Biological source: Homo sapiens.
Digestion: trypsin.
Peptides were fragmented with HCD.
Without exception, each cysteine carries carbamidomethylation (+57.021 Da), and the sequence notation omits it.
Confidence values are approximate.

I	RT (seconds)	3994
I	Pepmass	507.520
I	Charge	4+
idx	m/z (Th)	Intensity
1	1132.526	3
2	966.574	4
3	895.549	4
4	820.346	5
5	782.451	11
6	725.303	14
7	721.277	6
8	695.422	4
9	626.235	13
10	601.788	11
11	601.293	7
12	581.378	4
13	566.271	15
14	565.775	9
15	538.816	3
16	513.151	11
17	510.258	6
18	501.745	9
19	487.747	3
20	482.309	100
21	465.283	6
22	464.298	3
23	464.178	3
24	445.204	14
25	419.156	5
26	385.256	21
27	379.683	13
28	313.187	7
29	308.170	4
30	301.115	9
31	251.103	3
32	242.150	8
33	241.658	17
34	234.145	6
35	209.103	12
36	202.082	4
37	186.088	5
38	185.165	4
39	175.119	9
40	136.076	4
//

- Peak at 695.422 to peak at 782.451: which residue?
  Gap 87.029: serine (S), residue mass 87.032.

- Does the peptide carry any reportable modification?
  Yes. To report: deamidation on N6.

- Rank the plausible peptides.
  1) ANDYAN[+0.9840]AVLQALSNVPPLR 99%

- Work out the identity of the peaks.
  y1 = 175.119; y3 = 385.256; y4 = 482.309; y4++ = 241.658; y5 = 581.378; y6 = 695.422; y7 = 782.451; y9 = 966.574; b2 = 186.088; b3 = 301.115; b4 = 464.178; b7 = 721.277; b8 = 820.346; b11 = 1132.526; y4-H2O = 464.298; y4-NH3 = 465.283; y10-H2O++ = 538.816; int. SN = 202.082; int. LQ = 242.150; int. LQA = 313.187; Y immonium = 136.076